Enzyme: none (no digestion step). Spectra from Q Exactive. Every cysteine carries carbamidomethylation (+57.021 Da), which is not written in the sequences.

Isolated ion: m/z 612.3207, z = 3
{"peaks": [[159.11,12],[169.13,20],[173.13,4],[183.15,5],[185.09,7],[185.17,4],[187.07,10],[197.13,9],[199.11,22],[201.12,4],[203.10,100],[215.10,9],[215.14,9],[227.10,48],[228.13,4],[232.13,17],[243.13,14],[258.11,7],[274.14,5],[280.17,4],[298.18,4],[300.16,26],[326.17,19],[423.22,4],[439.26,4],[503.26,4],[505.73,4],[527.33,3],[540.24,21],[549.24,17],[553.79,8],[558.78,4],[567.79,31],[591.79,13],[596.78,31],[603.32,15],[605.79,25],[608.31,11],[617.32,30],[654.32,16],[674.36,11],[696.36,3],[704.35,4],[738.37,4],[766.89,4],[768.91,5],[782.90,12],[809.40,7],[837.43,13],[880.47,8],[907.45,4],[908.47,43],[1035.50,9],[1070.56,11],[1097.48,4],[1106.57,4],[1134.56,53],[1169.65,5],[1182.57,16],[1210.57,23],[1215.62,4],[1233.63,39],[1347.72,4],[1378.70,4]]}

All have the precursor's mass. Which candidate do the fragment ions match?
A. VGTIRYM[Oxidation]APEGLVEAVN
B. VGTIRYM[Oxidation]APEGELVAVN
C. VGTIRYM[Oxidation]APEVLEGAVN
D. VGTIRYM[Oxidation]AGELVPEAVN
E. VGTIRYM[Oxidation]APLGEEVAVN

Candidate C.

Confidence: 0.99
Fragment annotation: 215.10 y2-NH3, 228.13 internal GAV, 232.13 y2, 258.11 internal EGA, 300.16 internal LEG, 326.17 internal PEV, 439.26 internal PEVL, 503.26 b9++, 527.33 b5, 558.78 b10-H2O++, 567.79 b10++, 608.31 b11-H2O++, 617.32 b11++, 766.89 b14++, 837.43 b7, 880.47 a8, 908.47 b8, 1070.56 b10-CH4SO, 1106.57 a10, 1134.56 b10, 1215.62 b11-H2O, 1233.63 b11